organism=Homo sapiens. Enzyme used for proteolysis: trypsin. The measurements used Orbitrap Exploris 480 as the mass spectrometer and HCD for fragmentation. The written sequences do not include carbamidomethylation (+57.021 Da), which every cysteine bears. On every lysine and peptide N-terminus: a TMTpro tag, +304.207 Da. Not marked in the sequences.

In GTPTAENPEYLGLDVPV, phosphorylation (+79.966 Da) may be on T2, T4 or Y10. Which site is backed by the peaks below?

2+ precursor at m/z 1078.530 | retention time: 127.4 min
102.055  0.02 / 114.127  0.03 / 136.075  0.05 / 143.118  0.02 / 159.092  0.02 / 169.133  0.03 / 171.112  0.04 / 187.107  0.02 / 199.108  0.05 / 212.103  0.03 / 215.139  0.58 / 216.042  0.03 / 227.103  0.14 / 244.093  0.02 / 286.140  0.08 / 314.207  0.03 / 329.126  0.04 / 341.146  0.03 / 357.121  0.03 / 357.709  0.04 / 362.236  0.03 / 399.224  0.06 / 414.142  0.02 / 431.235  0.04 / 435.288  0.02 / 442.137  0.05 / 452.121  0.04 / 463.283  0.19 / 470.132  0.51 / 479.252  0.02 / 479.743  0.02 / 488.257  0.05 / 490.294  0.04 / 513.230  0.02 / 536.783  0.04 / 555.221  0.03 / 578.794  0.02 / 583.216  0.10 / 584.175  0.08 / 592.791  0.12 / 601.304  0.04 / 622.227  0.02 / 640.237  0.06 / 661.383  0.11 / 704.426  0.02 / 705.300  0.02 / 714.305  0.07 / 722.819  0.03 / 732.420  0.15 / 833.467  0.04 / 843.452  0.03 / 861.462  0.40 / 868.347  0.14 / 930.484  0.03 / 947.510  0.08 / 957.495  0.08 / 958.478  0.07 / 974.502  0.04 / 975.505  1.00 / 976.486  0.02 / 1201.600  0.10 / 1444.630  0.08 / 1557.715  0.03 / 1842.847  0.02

The site is Y10, and the peptide is written GTPTAENPEY[+79.9663]LGLDVPV. A fit to b5+ at 732.420, b6+ at 861.462 and b7+ at 975.505 is obtained with Y10 and not with T4. Take b2+ at 463.283, b6+ at 861.462 and b7+ at 975.505: this evidence fits Y10 and not T2.

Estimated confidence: secure, 99%
What each peak is:
102.06  immonium E
136.08  immonium Y
143.12  int. LG-CO
171.11  int. LG
199.11  int. TP
212.10  int. NP
215.14  y2+
216.04  immonium Y(ph)
227.10  int. PE
244.09  int. EN
286.14  int. GLD
314.21  y3+
329.13  int. Y[+79.9663]L-CO
341.15  int. ENP
357.12  int. Y[+79.9663]L
362.24  b1+
399.22  int. LGLD
414.14  int. Y[+79.9663]LG
435.29  a2+
452.12  int. PEY[+79.9663]-H2O
463.28  b2+
470.13  int. PEY[+79.9663]
513.23  int. PTAEN
583.22  int. PEY[+79.9663]L
584.18  int. NPEY[+79.9663]
640.24  int. PEY[+79.9663]LG
661.38  b4+
704.43  a5+
732.42  b5+
833.47  a6+
843.45  b6-H2O+
861.46  b6+
947.51  a7+
957.50  b7-H2O+
958.48  b7-NH3+
975.51  b7+
1201.60  b9+
1444.63  b10+
1557.72  b11+
1842.85  b14+